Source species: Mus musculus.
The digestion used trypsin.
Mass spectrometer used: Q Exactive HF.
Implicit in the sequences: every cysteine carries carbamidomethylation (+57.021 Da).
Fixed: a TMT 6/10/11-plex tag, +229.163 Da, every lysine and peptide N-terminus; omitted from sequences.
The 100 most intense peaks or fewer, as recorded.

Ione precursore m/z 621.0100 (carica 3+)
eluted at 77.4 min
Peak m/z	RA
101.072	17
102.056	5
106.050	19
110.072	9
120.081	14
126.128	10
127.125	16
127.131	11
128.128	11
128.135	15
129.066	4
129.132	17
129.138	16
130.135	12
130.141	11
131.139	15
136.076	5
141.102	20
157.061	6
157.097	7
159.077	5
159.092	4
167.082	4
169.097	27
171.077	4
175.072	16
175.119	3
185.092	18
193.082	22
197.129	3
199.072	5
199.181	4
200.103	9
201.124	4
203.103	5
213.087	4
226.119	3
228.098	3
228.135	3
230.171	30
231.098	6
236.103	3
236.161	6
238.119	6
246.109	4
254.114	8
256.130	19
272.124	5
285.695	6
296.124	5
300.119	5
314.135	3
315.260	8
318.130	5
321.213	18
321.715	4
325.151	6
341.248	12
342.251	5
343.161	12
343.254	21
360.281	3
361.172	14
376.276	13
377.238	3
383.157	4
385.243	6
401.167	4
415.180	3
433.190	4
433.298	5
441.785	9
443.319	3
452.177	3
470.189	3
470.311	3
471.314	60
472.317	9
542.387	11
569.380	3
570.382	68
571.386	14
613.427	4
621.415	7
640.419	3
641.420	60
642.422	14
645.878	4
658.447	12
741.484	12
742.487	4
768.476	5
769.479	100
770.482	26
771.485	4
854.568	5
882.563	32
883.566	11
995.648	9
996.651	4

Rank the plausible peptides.
IQVAQLLSTTESPASS
Estimated probability: 99%

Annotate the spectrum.
imm(Q) (101.072); imm(E) (102.056); y(1)+ (106.050); reporter (126.128); reporter (127.125); reporter (127.131); reporter (128.128); reporter (128.135); reporter (129.132); reporter (129.138); reporter (130.135); reporter (130.141); reporter (131.139); internal-PA-CO (141.102); internal-SP-CO (157.097); internal-AS (159.077); internal-SP-H2O (167.082); internal-PA (169.097); y(2)-H2O+ (175.072); internal-SP (185.092); y(2)+ (193.082); internal-AQ (200.103); internal-LS (201.124); internal-TT (203.103); internal-TE-H2O (213.087); internal-QV (228.135); intact tag (230.171); internal-TE (231.098); internal-SPA-H2O (238.119); y(3)-H2O+ (246.109); internal-SPA (256.130); internal-ESP-H2O (296.124); internal-TES-H2O (300.119); internal-ESP (314.135); a(1)+ (315.260); internal-TES (318.130); y(4)-H2O+ (343.161); b(1)+ (343.254); y(4)+ (361.172); a(2)+ (443.319); b(2)+ (471.314); b(2)+ 13C (472.317); a(3)+ (542.387); b(3)+ (570.382); b(3)+ 13C (571.386); a(4)+ (613.427); b(4)+ (641.420); b(4)+ 13C (642.422); a(5)+ (741.484); a(5)+ 13C (742.487); b(5)+ (769.479); b(5)+ 13C (770.482); b(5)+ 13C2 (771.485); a(6)+ (854.568); b(6)+ (882.563); b(6)+ 13C (883.566); b(7)+ (995.648); b(7)+ 13C (996.651)

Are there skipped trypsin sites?
The peptide contains none.